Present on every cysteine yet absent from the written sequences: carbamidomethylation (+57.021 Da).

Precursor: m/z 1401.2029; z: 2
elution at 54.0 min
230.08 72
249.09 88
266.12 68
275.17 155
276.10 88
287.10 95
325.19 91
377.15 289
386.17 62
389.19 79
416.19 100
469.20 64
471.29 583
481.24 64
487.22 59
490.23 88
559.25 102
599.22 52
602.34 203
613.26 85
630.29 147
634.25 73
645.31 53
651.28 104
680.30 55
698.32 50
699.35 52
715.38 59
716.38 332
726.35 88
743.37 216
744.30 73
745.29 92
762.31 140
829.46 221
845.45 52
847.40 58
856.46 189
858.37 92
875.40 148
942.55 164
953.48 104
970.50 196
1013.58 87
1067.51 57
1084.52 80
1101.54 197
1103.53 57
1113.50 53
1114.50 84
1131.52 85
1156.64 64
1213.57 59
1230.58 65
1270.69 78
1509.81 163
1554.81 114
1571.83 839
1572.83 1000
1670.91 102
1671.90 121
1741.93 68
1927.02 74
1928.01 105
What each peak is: 275.17 is y3 +GAK, 471.29 is y5 +PV, 602.34 is y6 +M, 716.38 is y7 +N, 829.46 is y8 +L, 942.55 is y9 +L, 1013.58 is y10 +A, 230.08 is b2 +ND, 287.10 is b3 +G, 699.35 is y7-17, 325.19 is AVPG internal, 377.15 is TM[+15.9949]Q internal, 389.19 is M[+15.9949]QI internal, 416.19 is PGFN internal, 490.23 is ITM[+15.9949]Q internal
Leading candidate: NDGITM[+15.9949]QIGQAVPGFNEALLNMPVGAK - very likely
Chemical formula: C121H197N33O39S2 | Explained intensity: 30% | Bond coverage: 9 of 26 | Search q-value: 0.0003 | Protein match: Peptidyl-prolyl cis-trans isomerase (CTM53_05645, A0AAJ3RTX8) | Location: 223-249 | Taxon: Prevotella intermedia | Order taken from the database: N1-D2, I4-E17, P23-V24, G25-K27

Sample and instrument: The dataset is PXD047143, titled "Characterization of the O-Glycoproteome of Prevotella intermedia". Source organism: Prevotella intermedia ATCC 25611 = DSM 20706. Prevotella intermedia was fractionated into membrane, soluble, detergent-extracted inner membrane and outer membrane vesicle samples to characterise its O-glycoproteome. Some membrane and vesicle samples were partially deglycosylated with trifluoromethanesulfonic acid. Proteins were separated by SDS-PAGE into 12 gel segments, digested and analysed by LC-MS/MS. Experimental condition: strain: ATCC 25611. Proteolysis was carried out with trypsin. Measurements were performed with Orbitrap Fusion Lumos as the instrument.